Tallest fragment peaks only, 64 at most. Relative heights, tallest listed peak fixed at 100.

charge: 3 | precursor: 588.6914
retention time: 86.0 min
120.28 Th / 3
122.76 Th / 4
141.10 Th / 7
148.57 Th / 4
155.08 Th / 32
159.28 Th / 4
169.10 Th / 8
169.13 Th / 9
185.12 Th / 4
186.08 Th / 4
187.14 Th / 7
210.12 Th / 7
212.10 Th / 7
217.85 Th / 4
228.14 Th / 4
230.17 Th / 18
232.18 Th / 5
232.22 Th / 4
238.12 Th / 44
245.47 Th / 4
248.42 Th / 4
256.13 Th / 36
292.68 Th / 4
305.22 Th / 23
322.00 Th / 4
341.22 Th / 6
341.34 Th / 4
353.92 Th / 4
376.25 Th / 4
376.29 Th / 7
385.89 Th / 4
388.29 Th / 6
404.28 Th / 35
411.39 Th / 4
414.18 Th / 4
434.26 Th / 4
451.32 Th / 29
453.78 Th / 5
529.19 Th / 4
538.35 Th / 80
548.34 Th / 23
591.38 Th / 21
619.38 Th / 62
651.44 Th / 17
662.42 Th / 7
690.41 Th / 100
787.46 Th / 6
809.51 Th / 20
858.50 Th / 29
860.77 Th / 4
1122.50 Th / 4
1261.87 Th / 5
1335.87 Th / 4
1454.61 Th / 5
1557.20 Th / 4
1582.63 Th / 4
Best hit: (tmtpro)-VSGAAPAPGTISK(tmtpro)
Reliability: 99%
Mods: a TMTpro tag on the N-terminus and a TMTpro tag on K13; Formula: C66[13C]14H136N16[15N]4O23; Precursor error: +4.8 ppm; Share of listed intensity explained: 77%; Bonds covered: 10 of 12; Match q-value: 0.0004; Order not shown by the fragments: S2-G3, G9-T10
Ion assignments: 141.10 [internal AP-CO], 155.08 [internal PG], 169.10 [internal AP], 238.12 [internal PGT-H2O], 256.13 [internal PGT], 305.22 [cleaved tag], 376.29 [a1], 404.28 [b1], 451.32 [y1], 453.78 [y6^2], 538.35 [y2], 548.34 [b3], 591.38 [a4], 619.38 [b4], 651.44 [y3], 662.42 [a5], 690.41 [b5], 787.46 [b6], 809.51 [y5], 858.50 [b7]

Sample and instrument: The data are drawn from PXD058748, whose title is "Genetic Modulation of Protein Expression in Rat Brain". organism=Rattus norvegicus. The sample: material: whole brain. The peptides result from digestion with trypsin. Setup: Orbitrap Fusion, HCD.